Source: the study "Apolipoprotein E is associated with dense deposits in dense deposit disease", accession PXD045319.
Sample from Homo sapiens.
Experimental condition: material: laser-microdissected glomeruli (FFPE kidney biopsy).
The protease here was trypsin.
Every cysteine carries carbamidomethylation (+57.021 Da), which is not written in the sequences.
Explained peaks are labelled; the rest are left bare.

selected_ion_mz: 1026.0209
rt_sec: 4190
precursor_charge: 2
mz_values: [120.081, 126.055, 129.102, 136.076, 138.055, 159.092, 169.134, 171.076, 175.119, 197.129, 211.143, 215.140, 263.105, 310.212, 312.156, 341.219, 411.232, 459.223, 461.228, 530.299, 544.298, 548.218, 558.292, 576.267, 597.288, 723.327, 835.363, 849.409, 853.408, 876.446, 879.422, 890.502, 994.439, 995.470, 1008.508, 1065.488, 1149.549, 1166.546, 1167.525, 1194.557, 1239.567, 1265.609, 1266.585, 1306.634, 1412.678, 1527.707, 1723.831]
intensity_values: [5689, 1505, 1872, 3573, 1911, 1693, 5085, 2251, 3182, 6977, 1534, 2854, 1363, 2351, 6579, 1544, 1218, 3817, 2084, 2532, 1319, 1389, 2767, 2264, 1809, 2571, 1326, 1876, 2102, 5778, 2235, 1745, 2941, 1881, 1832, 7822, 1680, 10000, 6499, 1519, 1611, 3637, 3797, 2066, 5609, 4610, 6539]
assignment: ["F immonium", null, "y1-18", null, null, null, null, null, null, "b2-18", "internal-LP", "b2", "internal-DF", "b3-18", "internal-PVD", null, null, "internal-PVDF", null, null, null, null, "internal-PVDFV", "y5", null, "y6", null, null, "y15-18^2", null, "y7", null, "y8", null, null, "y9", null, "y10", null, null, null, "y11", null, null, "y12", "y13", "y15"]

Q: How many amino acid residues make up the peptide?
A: It contains 18 residues.

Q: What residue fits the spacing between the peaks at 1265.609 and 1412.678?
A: The spacing of 147.069 matches phenylalanine (F), whose residue mass is 147.068.

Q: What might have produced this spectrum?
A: ITLPVDFVTADK(fo)FDENAK
Estimated confidence: 90%
Runners-up: -

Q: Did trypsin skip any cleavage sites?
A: None present.